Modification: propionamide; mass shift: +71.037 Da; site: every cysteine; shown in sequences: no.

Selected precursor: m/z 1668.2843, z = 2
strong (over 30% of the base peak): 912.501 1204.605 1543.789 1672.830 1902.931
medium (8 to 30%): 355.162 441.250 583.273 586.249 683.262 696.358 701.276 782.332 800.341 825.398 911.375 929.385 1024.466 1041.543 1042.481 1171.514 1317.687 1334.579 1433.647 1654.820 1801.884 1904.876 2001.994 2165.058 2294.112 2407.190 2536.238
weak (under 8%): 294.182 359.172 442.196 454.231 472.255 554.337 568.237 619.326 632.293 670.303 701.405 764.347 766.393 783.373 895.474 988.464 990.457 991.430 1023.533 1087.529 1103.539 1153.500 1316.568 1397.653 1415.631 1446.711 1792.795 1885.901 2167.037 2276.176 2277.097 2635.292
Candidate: GSDSPAADVEIEYVTEEPEIYEPNFIFFK 99%
Molecular formula: C154H219N31O52
Theoretical neutral mass: 3334.5445 Da
Precursor error: +2.9 ppm
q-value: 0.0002
Observed mass: 3334.554 Da
Peak labels: y2 (294.182) | y3 (441.250) | y4 (554.337) | y5 (701.405) | y7 (912.501) | y8 (1041.543) | y9 (1204.605) | y10 (1317.687) | y12 (1543.789) | y13 (1672.830) | y14 (1801.884) | y15 (1902.931) | y16 (2001.994) | y17 (2165.058) | y18 (2294.112) | y19 (2407.190) | y20 (2536.238) | y21 (2635.292) | b7 (586.249) | b8 (701.276) | b9 (800.341) | b10 (929.385) | b11 (1042.481) | b12 (1171.514) | b13 (1334.579) | b14 (1433.647) | b17 (1792.795) | y7-17 (895.474) | y8-18 (1023.533) | y13-18 (1654.820) | y15-17 (1885.901) | b7-18 (568.237) | b8-18 (683.262) | b9-18 (782.332) | b10-18 (911.375) | b11-18 (1024.466) | b12-18 (1153.500) | b13-18 (1316.568) | b14-18 (1415.631) | internal PAAD (355.162) | internal PNF (359.172) | internal PAADV (454.231) | internal PNFI (472.255) | internal PAADVE (583.273) | internal PNFIF (619.326) | internal PEIYE (632.293) | internal PNFIFF (766.393)

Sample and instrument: Organism(s): Homo sapiens. The sample: material: anti-Flag immunoprecipitate from whole-cell lysate; extract: Flag affinity pull-down, SDS-PAGE gel bands. Digestion enzyme: trypsin. MS instrument: Q Exactive HF | fragmentation: HCD.